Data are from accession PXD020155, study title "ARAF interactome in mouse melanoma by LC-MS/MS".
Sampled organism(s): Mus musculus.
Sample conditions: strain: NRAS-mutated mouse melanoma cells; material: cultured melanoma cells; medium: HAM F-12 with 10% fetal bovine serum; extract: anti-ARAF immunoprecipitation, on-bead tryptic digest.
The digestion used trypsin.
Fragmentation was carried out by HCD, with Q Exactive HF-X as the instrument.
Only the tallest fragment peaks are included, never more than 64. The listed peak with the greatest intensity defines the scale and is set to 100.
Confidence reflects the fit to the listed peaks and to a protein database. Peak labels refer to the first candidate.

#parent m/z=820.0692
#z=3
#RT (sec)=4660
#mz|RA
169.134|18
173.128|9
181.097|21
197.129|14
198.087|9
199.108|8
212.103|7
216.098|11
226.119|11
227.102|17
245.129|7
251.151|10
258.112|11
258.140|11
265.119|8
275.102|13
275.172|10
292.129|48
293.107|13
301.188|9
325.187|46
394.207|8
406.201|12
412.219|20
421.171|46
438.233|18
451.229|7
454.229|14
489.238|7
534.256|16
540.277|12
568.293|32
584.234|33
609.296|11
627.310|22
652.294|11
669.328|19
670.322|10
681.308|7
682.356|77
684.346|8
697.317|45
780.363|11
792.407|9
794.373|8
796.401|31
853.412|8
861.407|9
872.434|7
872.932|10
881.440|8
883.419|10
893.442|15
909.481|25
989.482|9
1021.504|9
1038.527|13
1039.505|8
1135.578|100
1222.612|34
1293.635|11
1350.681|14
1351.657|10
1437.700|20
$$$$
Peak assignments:
* 275.17 = y2
* 438.23 = y3
* 682.36 = y5
* 796.40 = y6
* 909.48 = y7
* 1038.53 = y8
* 1135.58 = y9
* 568.29 = y9^2+
* 1222.61 = y10
* 1293.64 = y11
* 1350.68 = y12
* 1437.70 = y13
* 881.44 = y16^2+
* 292.13 = b2
* 421.17 = b3
* 584.23 = b4
* 697.32 = b5
* 794.37 = b6
* 893.44 = b7
* 1021.50 = b8
* 872.43 = y16-H2O^2+
* 872.93 = y16-NH3^2+
* 275.10 = b2-NH3
* 669.33 = a5
* 169.13 = internal-PV-CO
* 197.13 = internal-PV
* 198.09 = internal-QS-H2O
* 199.11 = internal-PE-CO
* 212.10 = internal-NP
* 216.10 = internal-QS
* 227.10 = internal-PE
* 245.13 = internal-PF
* 325.19 = internal-PVQ
* 412.22 = internal-PVQS
* 454.23 = internal-PELN
* 534.26 = internal-QEYI
* 540.28 = internal-PVQSGA
Proposed peptides:
1) YQEYIPVQSGASPELNPFYQK, probability 0.99
Chemical formula: C114H164N26O35 | Precursor error: +0.2 ppm | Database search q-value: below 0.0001 | Species: Mus musculus